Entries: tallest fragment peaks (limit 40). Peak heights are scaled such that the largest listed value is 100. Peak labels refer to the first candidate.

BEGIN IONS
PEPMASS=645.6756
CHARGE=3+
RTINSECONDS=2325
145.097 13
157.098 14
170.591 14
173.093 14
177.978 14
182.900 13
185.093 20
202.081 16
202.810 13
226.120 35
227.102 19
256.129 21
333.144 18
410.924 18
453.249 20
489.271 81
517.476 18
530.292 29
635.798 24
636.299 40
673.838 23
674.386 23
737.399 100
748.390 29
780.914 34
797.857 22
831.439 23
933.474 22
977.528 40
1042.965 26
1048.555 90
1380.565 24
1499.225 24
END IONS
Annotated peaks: y_5 at 489.271 | y_7 +GK at 674.386 | y_10 +TTT at 977.528 | y_11 +A at 1048.555 | y_15^2 at 737.399 | y_16^2 +S at 780.914 | y_17^2 +T at 831.439 | b_2 +AT at 173.093 | b_3-H2O at 256.129 | a_2 at 145.097 | internal SP-CO at 157.098 | internal SP at 185.093 | internal PQ at 226.120
Shortlist:
#1 ATTTSPQTVATTTGKPSASK | 90%
Formula: C80H139N23O32
Precursor error: +4.8 ppm
From protein: Zinc finger protein 280C (Znf280c, Q6P3Y5)
Residues: 566-585
Measured neutral mass: 1934.005 Da
Order not fixed by the main ion series: A1-T2, P6-V9, G14-K15, P16-K20

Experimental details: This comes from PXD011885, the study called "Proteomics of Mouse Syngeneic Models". Sample organism: Mus musculus. Sample details: strain: EL4; tumor type: T cell lymphoma; extract: membrane-enriched fraction. Cleaved with trypsin. Mass spectrometer: Q Exactive. Fragmentation method: HCD.